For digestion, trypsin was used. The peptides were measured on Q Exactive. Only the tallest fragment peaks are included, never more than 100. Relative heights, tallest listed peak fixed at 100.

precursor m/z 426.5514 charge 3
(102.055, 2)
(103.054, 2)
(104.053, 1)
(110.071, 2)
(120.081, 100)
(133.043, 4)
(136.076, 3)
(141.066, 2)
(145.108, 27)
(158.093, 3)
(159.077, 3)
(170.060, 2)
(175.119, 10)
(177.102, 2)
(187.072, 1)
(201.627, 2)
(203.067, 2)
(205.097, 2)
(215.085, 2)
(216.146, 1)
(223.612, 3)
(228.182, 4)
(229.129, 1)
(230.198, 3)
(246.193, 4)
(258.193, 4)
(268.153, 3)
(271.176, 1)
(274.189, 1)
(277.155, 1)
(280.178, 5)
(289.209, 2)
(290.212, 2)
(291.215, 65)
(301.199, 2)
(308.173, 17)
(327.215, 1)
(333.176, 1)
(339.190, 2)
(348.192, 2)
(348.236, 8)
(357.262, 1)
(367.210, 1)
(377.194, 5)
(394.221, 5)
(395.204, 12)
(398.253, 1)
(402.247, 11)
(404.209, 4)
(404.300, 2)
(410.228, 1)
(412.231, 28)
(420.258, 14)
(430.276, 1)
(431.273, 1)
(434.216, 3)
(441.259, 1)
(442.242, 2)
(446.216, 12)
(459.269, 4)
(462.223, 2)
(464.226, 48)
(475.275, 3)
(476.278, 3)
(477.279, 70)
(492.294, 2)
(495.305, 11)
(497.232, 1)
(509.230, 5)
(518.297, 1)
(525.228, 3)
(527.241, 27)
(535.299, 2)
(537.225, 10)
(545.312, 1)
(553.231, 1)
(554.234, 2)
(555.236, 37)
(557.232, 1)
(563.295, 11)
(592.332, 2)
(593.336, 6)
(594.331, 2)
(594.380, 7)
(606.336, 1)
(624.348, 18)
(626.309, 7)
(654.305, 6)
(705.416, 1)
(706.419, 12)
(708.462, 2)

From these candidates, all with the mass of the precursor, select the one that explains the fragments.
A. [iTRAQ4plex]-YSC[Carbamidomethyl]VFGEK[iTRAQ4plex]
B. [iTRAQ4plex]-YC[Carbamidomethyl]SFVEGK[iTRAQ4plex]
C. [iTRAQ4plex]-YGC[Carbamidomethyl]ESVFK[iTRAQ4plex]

Which one? A, [iTRAQ4plex]-YSC[Carbamidomethyl]VFGEK[iTRAQ4plex]. Counting the matched b and y ions gives 8 for A, 5 for B and 3 for C.

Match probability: 0.99
Ion assignments: 291.215 [y1], 420.258 [y2], 477.279 [y3], 624.348 [y4], 308.173 [b1], 395.204 [b2], 555.236 [b3], 654.305 [b4], 274.189 [y1-NH3], 402.247 [y2-H2O], 201.627 [y2-H2O^2+], 459.269 [y3-H2O], 606.336 [y4-H2O], 377.194 [b2-H2O], 537.225 [b3-H2O], 280.178 [a1], 367.210 [a2], 527.241 [a3], 626.309 [a4], 159.077 [internal GE-CO], 177.102 [internal FG-CO], 187.072 [internal GE], 205.097 [internal FG], 102.055 [imm. E], 120.081 [imm. F], 133.043 [imm. C(cam)], 136.076 [imm. Y], 145.108 [whole tag]